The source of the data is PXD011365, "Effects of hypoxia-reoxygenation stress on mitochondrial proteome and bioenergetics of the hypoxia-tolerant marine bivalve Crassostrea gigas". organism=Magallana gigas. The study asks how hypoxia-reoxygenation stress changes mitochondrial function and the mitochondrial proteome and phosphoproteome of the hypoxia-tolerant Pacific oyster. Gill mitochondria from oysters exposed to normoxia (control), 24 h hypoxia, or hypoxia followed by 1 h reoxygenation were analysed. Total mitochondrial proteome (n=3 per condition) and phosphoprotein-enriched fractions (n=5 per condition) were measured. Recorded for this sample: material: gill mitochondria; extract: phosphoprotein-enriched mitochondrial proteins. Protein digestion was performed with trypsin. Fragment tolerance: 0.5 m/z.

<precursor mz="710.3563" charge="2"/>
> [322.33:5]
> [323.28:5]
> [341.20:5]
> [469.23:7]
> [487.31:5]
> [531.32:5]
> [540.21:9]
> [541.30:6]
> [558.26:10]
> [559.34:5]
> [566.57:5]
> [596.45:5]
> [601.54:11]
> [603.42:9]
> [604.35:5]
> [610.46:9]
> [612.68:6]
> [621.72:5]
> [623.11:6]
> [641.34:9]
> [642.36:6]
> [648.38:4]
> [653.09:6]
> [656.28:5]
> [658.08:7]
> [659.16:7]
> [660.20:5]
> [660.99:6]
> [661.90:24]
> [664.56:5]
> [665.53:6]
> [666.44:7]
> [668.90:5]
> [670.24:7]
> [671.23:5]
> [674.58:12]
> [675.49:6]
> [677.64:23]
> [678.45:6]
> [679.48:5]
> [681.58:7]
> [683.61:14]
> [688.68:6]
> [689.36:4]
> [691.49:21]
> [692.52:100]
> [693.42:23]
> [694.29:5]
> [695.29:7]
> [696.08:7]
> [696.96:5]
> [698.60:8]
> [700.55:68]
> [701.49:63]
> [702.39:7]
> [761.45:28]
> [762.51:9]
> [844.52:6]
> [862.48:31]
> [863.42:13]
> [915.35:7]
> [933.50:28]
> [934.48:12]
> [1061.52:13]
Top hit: EASAQATGTNTGALK - 0.99
Modifications: none | Chemical formula: C57H98N18O24 | Calculated mass: 1418.7001 Da | Error: -1.5 ppm | Explained intensity: 28% | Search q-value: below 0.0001 | Precursor neutral mass: 1418.698 Da
Matched peaks:
y6	603.42
y8	761.45
y9	862.48
y10	933.50
y11	1061.52
y11^2	531.32
y13^2	610.46
b5	487.31
b6	558.26
y9-H2O	844.52
y13-H2O^2	601.54
b4-H2O	341.20
b5-H2O	469.23
b6-H2O	540.21
b7-H2O	641.34
y8+i	762.51
y9+i	863.42
y10+i	934.48